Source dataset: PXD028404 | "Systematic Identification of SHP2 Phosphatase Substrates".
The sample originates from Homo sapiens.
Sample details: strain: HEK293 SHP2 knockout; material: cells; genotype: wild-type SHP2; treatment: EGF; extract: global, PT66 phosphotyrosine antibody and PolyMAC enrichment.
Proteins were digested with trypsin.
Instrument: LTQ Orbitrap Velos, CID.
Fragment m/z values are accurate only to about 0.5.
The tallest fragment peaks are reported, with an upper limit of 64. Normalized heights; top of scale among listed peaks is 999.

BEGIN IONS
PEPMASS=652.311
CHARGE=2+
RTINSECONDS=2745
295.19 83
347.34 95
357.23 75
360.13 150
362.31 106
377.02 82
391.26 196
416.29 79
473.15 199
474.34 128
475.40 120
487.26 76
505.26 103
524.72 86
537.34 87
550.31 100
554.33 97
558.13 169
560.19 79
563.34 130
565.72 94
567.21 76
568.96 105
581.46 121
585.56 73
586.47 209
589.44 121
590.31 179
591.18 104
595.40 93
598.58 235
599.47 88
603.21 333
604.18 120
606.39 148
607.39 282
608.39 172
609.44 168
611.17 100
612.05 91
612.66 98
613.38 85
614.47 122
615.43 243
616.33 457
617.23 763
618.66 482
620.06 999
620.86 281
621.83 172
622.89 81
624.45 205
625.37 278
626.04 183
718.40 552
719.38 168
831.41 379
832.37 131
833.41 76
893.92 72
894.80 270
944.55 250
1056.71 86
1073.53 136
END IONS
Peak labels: 362.31 y3, 718.40 y5, 831.41 y6, 416.29 y6++, 944.55 y7, 1073.53 y8, 537.34 y8++, 360.13 b3, 586.47 b5, 473.15 b4 or y7++, 719.38 y5 13C, 832.37 y6 13C
Possible peptides:
- TEELIY(+79.97)LSQK, 99%
Mods: phosphorylation on Y6
Theoretical neutral mass: 1302.6108 Da
Bonds covered: 5 of 9
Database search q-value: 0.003
Precursor neutral mass: 1302.607 Da
Order not fixed by the main ion series: T1-E2, Y6-L7, S8-K10